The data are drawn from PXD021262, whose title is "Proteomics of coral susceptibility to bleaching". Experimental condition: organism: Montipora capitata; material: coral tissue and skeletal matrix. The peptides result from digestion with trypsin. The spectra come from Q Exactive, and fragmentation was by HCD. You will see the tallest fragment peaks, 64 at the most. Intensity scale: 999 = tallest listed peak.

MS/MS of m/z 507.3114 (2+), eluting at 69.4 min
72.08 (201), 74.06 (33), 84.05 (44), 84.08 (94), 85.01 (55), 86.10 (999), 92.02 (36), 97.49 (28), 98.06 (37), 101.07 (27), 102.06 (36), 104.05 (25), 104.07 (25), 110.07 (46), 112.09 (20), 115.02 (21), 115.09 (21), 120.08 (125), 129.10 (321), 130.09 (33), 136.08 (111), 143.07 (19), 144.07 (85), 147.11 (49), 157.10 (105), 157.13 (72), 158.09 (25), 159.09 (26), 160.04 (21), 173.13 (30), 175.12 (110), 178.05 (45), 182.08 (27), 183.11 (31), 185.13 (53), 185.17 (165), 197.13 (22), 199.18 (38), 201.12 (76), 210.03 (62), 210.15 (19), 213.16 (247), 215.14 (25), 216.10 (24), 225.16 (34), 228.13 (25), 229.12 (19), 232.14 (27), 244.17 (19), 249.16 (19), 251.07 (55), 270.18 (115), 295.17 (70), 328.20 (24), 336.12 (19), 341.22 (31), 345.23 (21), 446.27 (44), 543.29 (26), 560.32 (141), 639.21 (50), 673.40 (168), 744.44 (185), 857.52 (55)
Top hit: GVLAINTLGR - 99%
Modified residues: none
Chemical formula: C44H80N14O13
Calculated monoisotopic mass: 1012.6029 Da
Matched intensity: 68%
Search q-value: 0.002
Precursor neutral mass: 1012.608 Da
Marked peaks: {"72.08": "imm. V", "74.06": "imm. T", "86.10": "imm. L/I", "112.09": "imm. R-NH3", "129.10": "a2", "157.10": "b2", "157.13": "internal LA-CO", "158.09": "y1-NH3", "175.12": "y1", "185.13": "internal LA", "185.17": "internal VL-CO", "197.13": "internal TL-H2O", "213.16": "internal VL", "215.14": "internal TL", "216.10": "internal NT", "228.13": "internal IN", "232.14": "y2", "270.18": "b3", "328.20": "y3-NH3", "341.22": "b4", "345.23": "y3", "446.27": "y4", "543.29": "y5-NH3", "560.32": "y5", "673.40": "y6", "744.44": "y7", "857.52": "y8"}